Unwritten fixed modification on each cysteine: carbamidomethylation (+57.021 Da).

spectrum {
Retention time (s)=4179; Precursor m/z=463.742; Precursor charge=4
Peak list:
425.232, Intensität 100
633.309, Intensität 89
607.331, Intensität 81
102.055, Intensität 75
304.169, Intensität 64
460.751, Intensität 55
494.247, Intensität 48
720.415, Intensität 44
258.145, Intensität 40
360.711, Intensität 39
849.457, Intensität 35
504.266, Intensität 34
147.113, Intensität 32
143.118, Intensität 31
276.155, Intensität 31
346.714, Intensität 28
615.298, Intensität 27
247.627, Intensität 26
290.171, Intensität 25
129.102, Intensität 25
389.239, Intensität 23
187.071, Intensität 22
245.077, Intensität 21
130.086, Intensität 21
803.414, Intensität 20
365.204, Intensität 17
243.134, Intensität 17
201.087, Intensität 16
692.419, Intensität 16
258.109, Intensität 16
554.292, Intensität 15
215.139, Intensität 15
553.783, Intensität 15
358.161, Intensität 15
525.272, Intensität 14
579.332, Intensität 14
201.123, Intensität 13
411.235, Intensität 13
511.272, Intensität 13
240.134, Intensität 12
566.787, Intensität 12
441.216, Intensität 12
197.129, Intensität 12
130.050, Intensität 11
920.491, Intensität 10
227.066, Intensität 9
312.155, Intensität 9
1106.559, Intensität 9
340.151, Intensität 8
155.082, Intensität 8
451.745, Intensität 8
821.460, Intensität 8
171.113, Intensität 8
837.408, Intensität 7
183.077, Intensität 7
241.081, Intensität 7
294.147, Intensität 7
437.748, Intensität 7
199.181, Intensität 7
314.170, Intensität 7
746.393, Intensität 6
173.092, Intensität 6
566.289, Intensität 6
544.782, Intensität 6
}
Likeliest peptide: RAHELIEAEGIEDIEK (high, 99%)
Mods: none
Formula: C79H130N22O29
Calculated mass: 1850.9374 Da
Share of listed intensity explained: 85%
Protein match: SAFB-like transcription modulator (SLTM, Q9NWH9)
Position in protein: 150-165
Organism: Homo sapiens
Precursor neutral mass: 1850.939 Da
Fragment matches:
* 102.055 = imm E
* 129.102 = y_1-H2O
* 130.086 = y_1-NH3
* 143.118 = int. GI-CO
* 147.113 = y_1
* 171.113 = int. GI
* 173.092 = int. EA-CO
* 183.077 = int. EA-H2O
* 187.071 = int. EG
* 201.087 = int. EA
* 215.139 = int. EL-CO
* 227.066 = int. ED-H2O
* 243.134 = int. EL
* 245.077 = int. ED
* 247.627 = b_4++
* 258.109 = int. AEG
* 258.145 = y_2-H2O
* 276.155 = y_2
* 304.169 = b_5++
* 314.170 = int. IEA
* 340.151 = int. IED-H2O
* 358.161 = int. IED
* 360.711 = b_6++
* 365.204 = b_3
* 389.239 = y_3
* 425.232 = b_7++
* 451.745 = b_8-H2O++
* 460.751 = b_8++
* 494.247 = b_4
* 504.266 = y_4
* 525.272 = b_9++
* 544.782 = b_10-H2O++
* 553.783 = b_10++
* 579.332 = a_5
* 607.331 = b_5
* 615.298 = y_5-H2O
* 633.309 = y_5
* 692.419 = a_6
* 720.415 = b_6
* 746.393 = y_6
* 803.414 = y_7
* 821.460 = a_7
* 849.457 = b_7
* 920.491 = b_8
* 1106.559 = b_10

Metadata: The biological source of the sample is Homo sapiens. The digesting enzyme was trypsin. Fragmentation technique: HCD.